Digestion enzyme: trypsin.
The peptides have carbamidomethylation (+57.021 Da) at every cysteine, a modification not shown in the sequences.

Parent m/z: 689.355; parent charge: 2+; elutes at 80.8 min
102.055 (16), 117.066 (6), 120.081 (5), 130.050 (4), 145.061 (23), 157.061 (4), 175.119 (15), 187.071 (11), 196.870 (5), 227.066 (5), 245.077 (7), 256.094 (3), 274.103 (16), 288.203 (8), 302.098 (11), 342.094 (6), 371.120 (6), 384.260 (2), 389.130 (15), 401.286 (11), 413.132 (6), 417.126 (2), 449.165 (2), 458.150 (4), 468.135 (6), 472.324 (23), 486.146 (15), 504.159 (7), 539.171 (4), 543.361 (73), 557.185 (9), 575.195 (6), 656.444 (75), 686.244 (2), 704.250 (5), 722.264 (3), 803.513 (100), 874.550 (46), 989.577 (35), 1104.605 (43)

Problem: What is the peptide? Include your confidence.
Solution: SGEDDAFIAALIR (0.99)

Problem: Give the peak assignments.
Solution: y7 (803.513), y6 (656.444), y5 (543.361), y8 (874.550), y10 (1104.605), y9 (989.577), b2 (145.061), y4 (472.324), b3 (274.103), E immonium (102.055), b5-H2O (486.146), y1 (175.119), b4 (389.130), int(GE) (187.071), int(GED) (302.098), y3 (401.286), b6-H2O (557.185), y2 (288.203), b5 (504.159), int(ED) (245.077), a2 (117.066), b6 (575.195), b4-H2O (371.120), F immonium (120.081), int(ED-H2O) (227.066), b7-H2O (704.250), b3-H2O (256.094), b7 (722.264), int(DDAF) (449.165), int(GEDD) (417.126), y3-NH3 (384.260)